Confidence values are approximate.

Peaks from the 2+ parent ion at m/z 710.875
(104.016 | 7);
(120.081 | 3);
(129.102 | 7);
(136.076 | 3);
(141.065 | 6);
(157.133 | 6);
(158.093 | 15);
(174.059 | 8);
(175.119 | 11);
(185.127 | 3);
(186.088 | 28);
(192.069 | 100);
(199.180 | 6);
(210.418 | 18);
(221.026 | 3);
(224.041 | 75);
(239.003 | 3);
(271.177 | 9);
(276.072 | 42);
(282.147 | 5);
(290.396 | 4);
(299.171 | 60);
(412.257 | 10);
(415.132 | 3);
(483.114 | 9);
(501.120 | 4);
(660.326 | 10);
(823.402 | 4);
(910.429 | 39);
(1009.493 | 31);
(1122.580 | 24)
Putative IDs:
#1 NALLVSYGEGIER | secure
PTMs: none; Elemental formula: C62H101N17O21; Cleavages seen: 7 of 12; Organism: Bacillus subtilis; Order not fixed by the main ion series: N1-A2, G8-E12
Assignments: 136.076 [imm Y]; 157.133 [int AL-CO]; 158.093 [a2]; 175.119 [y1]; 185.127 [int AL]; 186.088 [b2]; 271.177 [a3]; 282.147 [b3-NH3]; 299.171 [b3]; 412.257 [b4]; 660.326 [y6]; 823.402 [y7]; 910.429 [y8]; 1009.493 [y9]; 1122.580 [y10]

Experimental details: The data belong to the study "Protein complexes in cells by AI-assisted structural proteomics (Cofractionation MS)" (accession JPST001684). The sample was obtained from Bacillus subtilis subsp. subtilis str. 168. B. subtilis 168 cells crosslinked in cell with DSSO or untreated, lysed, native size-exclusion co-fractionation, trypsin digestion, C18 cleanup; label-free LC-MS/MS on Q Exactive HF with Ultimate 3000, 90 min gradient; MaxQuant peak lists. Conditions of this sample: strain: 168. Protein cleavage by trypsin.